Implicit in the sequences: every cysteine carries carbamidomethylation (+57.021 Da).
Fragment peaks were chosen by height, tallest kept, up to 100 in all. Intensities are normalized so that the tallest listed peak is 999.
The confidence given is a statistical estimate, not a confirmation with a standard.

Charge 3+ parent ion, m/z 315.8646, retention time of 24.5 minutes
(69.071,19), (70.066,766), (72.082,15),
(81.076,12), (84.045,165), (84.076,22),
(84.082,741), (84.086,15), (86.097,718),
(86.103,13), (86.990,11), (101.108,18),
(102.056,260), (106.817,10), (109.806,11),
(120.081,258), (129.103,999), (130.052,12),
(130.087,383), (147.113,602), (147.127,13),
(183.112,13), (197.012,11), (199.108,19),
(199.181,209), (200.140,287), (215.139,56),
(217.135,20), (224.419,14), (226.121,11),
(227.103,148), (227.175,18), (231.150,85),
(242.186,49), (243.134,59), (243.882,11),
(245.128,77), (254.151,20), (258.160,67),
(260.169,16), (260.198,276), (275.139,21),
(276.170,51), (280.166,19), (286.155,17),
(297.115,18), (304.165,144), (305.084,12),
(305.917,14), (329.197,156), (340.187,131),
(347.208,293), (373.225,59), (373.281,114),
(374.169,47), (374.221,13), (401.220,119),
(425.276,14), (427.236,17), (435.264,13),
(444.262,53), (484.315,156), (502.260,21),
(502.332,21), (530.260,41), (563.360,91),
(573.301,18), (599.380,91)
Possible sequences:
1. AKFPELIK (confident)
Molecular formula: C46H76N10O11
Bond coverage: 6 of 7
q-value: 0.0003
Protein's organism: Sordaria macrospora
Peak labels: {"Imm-P": 70.066, "Imm-E-H2O": 84.045, "Imm-K-NH3": 84.082, "Imm-L/I": 86.097, "Imm-K": 101.108, "Imm-E": 102.056, "Imm-F": 120.081, "y1-H2O": 129.103, "y1-NH3": 130.087, "y1": 147.113, "b2-NH3": 183.112, "int(PE-CO)": 199.108, "int(LI-CO)": 199.181, "b2": 200.140, "int(EL-CO)": 215.139, "int(FP-CO)": 217.135, "int(PE)": 227.103, "int(LI)": 227.175, "y2-H2O": 242.186, "int(EL)": 243.134, "int(FP)": 245.128, "y2": 260.198, "int(KF)": 276.170, "b3-H2O": 329.197, "int(PEL)": 340.187, "b3": 347.208, "int(KFP)": 373.225, "y3": 373.281, "int(FPE)": 374.169, "b4-NH3": 427.236, "b4": 444.262, "y4-H2O": 484.315, "b5": 573.301, "y5": 599.380}

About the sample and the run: Sample organism: Sordaria macrospora. Sample conditions: genotype: wild type; medium: SWG medium. Proteolytic enzyme: trypsin. Instrument: Q Exactive HF, HCD.